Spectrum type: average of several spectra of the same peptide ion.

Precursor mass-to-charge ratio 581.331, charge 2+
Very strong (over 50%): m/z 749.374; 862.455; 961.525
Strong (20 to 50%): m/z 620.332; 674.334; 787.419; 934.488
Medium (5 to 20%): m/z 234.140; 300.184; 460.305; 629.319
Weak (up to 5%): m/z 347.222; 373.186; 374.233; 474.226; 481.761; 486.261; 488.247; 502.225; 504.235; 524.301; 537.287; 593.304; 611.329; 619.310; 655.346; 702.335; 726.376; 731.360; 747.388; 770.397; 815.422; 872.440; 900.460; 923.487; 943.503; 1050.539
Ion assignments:
862.455 y7
961.525 y8
749.374 y6
674.334 a6
620.332 y5
787.419 a7
300.184 b3
460.305 y4
234.140 y2
524.301 b5-H2O
347.222 y3
731.360 y6-H2O
474.226 internal-C(cam)LLS
943.503 y8-H2O
702.335 b6
815.422 b7
502.225 internal-VLEC(cam)
Sequence: SIVLEC(cam)LLSK
How sure: 99%
Modified residues: carbamidomethylation on C6 | Chemical formula: C51H92N12O16S | Share of listed intensity explained: 82% | Bonds covered: 7 of 9

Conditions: Sample source (organism): Zea mays. Fragmented using CID.